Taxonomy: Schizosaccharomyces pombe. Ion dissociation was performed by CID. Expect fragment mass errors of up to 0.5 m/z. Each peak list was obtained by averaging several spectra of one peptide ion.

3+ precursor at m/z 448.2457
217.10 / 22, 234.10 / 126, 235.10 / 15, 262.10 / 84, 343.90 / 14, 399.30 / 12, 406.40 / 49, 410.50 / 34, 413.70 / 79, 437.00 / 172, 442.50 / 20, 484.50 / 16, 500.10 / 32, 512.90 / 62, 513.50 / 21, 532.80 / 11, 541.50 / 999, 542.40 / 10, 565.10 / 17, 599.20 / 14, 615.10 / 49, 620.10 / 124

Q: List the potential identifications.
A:
* NFGGGVVLVTHSR, 0.99

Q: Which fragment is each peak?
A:
a2 234.10
y2 or b2 262.10
y7^2+ 406.40
y12^3+ 410.50
precursor-H2O^3+ 442.50
y4 500.10
y10^2+ 512.90
y11^2+ or b11^2+ 541.50
y12^2+ 615.10

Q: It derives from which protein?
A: Elongation factor 3 (tef3, O94489), residues 948 to 960.

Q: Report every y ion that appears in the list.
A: y4, y7, y10 and y12.